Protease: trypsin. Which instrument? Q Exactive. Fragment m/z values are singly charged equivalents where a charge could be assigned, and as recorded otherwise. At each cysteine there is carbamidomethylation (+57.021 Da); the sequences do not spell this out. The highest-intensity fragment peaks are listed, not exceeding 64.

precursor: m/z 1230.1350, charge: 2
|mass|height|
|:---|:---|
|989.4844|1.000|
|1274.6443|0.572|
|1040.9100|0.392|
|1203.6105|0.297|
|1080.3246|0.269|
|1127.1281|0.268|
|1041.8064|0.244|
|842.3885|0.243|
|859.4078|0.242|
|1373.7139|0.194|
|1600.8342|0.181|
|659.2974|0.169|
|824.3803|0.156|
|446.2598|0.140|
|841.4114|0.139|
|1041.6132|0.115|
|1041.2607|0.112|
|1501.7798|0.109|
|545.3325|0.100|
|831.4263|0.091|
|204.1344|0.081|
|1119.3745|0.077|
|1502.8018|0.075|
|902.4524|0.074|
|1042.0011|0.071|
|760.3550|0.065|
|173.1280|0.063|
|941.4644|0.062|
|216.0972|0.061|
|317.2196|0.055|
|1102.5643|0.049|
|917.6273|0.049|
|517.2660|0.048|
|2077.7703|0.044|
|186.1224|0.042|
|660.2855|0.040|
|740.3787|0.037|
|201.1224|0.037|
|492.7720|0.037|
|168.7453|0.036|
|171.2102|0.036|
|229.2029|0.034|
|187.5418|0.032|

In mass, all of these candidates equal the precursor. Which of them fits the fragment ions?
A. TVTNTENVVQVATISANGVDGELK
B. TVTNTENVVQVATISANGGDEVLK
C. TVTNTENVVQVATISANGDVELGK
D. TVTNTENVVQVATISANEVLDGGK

TVTNTENVVQVATISANGDVELGK (C).

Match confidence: 99%
Peak labels: 989.4844: y10; 1274.6443: y13; 1203.6105: y12; 842.3885: b8-NH3; 859.4078: b8; 1373.7139: y14; 1600.8342: y16; 446.2598: y4; 841.4114: b8-H2O; 1501.7798: y15; 545.3325: y5; 831.4263: y8; 204.1344: y2; 902.4524: y9; 760.3550: b7; 173.1280: a2; 941.4644: b9-NH3; 216.0972: TN internal; 317.2196: y3; 1102.5643: y11; 517.2660: b5; 186.1224: y2-H2O; 201.1224: b2